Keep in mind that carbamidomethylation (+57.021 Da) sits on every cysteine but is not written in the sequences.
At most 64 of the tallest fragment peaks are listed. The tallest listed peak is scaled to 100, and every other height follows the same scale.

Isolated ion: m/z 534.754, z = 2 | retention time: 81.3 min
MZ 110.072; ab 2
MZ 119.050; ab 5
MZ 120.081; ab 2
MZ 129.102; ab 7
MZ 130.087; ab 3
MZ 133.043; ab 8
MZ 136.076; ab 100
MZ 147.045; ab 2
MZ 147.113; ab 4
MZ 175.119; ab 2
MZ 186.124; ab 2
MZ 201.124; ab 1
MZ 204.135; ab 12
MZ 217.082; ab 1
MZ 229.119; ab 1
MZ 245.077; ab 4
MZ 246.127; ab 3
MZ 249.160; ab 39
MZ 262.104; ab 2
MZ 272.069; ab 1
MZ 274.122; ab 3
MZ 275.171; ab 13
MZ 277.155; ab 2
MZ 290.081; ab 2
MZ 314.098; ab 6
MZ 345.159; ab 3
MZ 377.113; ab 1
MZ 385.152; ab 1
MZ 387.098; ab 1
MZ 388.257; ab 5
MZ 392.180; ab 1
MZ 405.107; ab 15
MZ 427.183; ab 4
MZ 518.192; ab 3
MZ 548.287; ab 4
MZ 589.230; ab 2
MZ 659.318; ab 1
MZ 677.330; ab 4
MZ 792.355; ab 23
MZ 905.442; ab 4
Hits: {"YIDECLAGK": "99%"}
Modified residues: only the fixed ones; Chemical formula: C46H73N11O16S; Backbone bonds with an ion: 8 of 8; Protein: Fructose-1,6-bisphosphatase class 1 (fbp, Q7WL20); Neutral mass: 1067.493 Da
Peaks accounted for: 129.102: y1-H2O | 130.087: y1-NH3 | 133.043: imm C(cam) | 136.076: imm Y | 147.113: y1 | 186.124: y2-H2O | 201.124: int ID-CO | 204.135: y2 | 217.082: int DE-CO | 229.119: int ID | 245.077: int DE | 246.127: int CL-CO | 249.160: a2 | 272.069: int EC-H2O | 274.122: int CL | 275.171: y3 | 277.155: b2 | 290.081: int EC | 345.159: int CLA | 387.098: int DEC-H2O | 388.257: y4 | 392.180: b3 | 405.107: int DEC | 518.192: int IDEC | 548.287: y5 | 659.318: y6-H2O | 677.330: y6 | 792.355: y7 | 905.442: y8

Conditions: Taxonomy: Bordetella bronchiseptica. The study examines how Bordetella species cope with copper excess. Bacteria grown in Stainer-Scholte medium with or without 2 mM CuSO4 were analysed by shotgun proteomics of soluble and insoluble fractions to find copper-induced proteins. Digestion protease: trypsin. MS used: Q Exactive.